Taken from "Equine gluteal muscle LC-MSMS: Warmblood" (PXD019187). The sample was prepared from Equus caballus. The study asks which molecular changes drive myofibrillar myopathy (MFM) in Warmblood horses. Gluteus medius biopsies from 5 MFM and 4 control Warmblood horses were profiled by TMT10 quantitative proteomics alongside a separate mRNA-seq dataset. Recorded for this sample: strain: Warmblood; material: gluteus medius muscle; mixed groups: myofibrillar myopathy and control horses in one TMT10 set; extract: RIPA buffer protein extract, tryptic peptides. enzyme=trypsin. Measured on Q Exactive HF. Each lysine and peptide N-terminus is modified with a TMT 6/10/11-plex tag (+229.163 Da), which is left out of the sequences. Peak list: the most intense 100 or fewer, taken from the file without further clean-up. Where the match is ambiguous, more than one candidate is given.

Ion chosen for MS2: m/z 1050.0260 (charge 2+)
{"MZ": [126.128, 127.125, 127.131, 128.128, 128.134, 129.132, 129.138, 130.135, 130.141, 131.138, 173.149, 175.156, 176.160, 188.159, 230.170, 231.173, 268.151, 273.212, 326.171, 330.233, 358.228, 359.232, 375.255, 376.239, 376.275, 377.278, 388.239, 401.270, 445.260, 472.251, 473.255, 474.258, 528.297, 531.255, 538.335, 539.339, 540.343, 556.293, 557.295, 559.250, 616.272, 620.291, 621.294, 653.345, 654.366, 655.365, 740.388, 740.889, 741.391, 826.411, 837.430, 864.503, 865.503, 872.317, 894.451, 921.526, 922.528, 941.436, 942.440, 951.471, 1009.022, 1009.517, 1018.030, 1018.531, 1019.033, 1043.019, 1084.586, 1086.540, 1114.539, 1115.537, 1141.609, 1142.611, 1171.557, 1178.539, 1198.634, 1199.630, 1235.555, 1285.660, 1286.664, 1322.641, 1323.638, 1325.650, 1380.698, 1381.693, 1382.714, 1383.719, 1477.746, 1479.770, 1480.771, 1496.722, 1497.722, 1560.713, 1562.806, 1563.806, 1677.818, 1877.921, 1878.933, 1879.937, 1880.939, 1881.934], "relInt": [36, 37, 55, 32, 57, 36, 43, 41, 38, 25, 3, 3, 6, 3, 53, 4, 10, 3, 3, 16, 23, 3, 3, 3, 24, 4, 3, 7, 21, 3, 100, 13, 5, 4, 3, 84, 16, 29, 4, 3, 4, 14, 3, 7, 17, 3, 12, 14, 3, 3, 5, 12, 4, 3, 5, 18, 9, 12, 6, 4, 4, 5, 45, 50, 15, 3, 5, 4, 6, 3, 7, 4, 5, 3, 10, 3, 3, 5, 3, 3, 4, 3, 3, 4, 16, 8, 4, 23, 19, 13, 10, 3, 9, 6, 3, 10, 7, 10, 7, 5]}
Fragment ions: 376.275 is y1 +K; 539.339 is y2 +Y; 654.366 is y3 +D; 864.503 is y5 +PI; 921.526 is y6 +G; 1084.586 is y7 +Y; 1141.609 is y8 +G; 1198.634 is y9 +G; 1285.660 is y10 +S; 1382.714 is y11 +P; 1479.770 is y12 +P; 740.388 is y12++; 358.228 is b1 +Q; 473.255 is b2 +D; 620.291 is b3 +M[Oxidation]; 1178.539 is b9; 1235.555 is b10 +G; 1560.713 is b13 +PID; 1562.806 is y13-CH4SO; 556.293 is b3-CH4SO; 653.345 is b4-CH4SO; 837.430 is b6-CH4SO; 894.451 is b7-CH4SO; 951.471 is b8-CH4SO; 1114.539 is b9-CH4SO; 1171.557 is b10-CH4SO; 1381.693 is b12-CH4SO; 1496.722 is b13-CH4SO; 330.233 is a1; 445.260 is a2; 1018.030 is precursor-CH4SO++; 326.171 is internal PID; 559.250 is internal PPSGGY; 230.170 is tag ion; 126.128 is tag reporter; 127.125 is tag reporter; 127.131 is tag reporter; 128.128 is tag reporter; 128.134 is tag reporter; 129.132 is tag reporter; 129.138 is tag reporter; 130.135 is tag reporter; 130.141 is tag reporter; 131.138 is tag reporter; 231.173 is tag ion 13C; 359.232 is b1 13C; 377.278 is y1 13C; 474.258 is b2 13C; 540.343 is y2 13C; 557.295 is b3-CH4SO 13C; 621.294 is b3 13C; 655.365 is y3 13C; 740.889 is y12++ 13C; 741.391 is y12++ 13C2; 865.503 is y5 13C; 922.528 is y6 13C; 1018.531 is precursor-CH4SO++ 13C; 1019.033 is precursor-CH4SO++ 13C2; 1115.537 is b9-CH4SO 13C; 1142.611 is y8 13C; 1199.630 is y9 13C; 1286.664 is y10 13C; 1383.719 is y11 13C; 1480.771 is y12 13C; 1497.722 is b13-CH4SO 13C; 1563.806 is y13-CH4SO 13C
Sequences that fit:
* QDM[Oxidation]PPSGGYGPIDYK: 99%
PTMs: oxidation on M3
Calculated monoisotopic mass: 2098.0447 Da
Mass error: -3.4 ppm
Intensity explained: 88%
Bonds covered: 13 of 14
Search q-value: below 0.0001
Source protein: NADH dehydrogenase [ubiquinone] 1 alpha subcomplex subunit 13 (YJEFN3, A0A9L0SXE6)
Location: 8-22
Protein's organism: Equus caballus